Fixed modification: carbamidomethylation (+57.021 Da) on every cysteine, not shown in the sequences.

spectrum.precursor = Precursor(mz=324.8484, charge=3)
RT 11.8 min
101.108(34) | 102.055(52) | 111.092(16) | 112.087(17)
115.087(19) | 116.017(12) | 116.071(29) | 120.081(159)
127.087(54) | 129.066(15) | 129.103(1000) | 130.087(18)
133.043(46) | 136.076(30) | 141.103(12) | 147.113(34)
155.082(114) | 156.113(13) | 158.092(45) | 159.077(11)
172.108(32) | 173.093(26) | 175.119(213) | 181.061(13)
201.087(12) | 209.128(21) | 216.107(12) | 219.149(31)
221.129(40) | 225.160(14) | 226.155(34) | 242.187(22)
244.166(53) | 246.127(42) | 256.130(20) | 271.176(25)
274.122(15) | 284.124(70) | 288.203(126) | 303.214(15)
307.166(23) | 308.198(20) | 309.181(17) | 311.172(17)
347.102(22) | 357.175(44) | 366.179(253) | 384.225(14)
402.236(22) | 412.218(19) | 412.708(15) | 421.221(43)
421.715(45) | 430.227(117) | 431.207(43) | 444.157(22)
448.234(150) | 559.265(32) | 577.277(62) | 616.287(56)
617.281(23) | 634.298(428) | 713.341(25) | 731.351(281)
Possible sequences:
- LKPGECLR (99%)
Modified residues: only the fixed ones | Monoisotopic mass: 971.5222 Da | Matched intensity: 59% | Cleavages seen: 7 of 7 | Species: Homo sapiens | Precursor neutral mass: 971.523 Da | Order taken from the database: none
Ion assignments: 634.298: y5 | 731.351: y6 | 366.179: y6(2+) | 175.119: y1 | 448.234: y3 | 288.203: y2 | 430.227: y7(2+) | 155.082: int(PG) | 284.124: int(PGE) | 577.277: y4 | 616.287: y5-H2O | 127.087: int(PG-CO) | 102.055: immonium E | 133.043: immonium C(cam) | 158.092: y1-NH3 | 421.715: y7-NH3(2+) | 357.175: y6-H2O(2+) | 421.221: y7-H2O(2+) | 431.207: y3-NH3 | 246.127: int(CL-CO) | 101.108: immonium K | 226.155: int(KP) | 559.265: y4-H2O | 271.176: y2-NH3 | 713.341: y6-H2O | 444.157: int(PGEC) | 347.102: int(GEC) | 242.187: b2 | 412.218: int(KPGE) | 112.087: immonium R-NH3 | 274.122: int(CL) | 225.160: b2-NH3 | 216.107: y3-NH3(2+)

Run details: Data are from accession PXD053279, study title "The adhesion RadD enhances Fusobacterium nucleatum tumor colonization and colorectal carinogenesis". Biological source: Homo sapiens. Recorded for this sample: strain: HCT116 (prey membrane proteins); material: streptavidin pull-down eluate; genotype: radD deletion F. nucleatum bait; treatment: bait: biotinylated F. nucleatum membrane proteins. The sample was digested using trypsin. The instrument was Q Exactive HF, and the fragmentation method was HCD.